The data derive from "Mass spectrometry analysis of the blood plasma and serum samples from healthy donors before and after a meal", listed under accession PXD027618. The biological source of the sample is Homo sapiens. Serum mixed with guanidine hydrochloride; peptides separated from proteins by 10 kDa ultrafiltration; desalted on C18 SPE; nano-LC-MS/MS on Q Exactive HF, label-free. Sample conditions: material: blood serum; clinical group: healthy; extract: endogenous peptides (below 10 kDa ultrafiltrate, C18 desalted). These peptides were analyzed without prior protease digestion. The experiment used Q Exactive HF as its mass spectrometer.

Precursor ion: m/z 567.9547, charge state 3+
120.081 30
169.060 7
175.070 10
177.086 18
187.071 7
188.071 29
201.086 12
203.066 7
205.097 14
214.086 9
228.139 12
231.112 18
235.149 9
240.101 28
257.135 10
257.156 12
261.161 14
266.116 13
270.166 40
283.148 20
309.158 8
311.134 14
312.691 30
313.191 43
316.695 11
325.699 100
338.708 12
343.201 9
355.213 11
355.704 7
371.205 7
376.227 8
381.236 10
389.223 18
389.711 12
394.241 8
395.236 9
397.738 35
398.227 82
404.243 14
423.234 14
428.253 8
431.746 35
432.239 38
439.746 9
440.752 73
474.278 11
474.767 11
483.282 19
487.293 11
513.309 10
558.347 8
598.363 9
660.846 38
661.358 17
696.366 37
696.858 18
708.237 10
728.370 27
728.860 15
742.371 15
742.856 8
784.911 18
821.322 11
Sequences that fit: {"[Gln->pyro-Glu]-QAGAAGSRMNFRPGVLS": 0.90}
Mods: cyclisation to pyroglutamate on the N-terminus
Calculated mass: 1700.8417 Da
Cleavages seen: 4 of 16
Fragment ions: y12^2+ = 660.846, y13^2+ = 696.366, b3 = 240.101, b4 = 311.134, b15^2+ = 742.371, F immonium = 120.081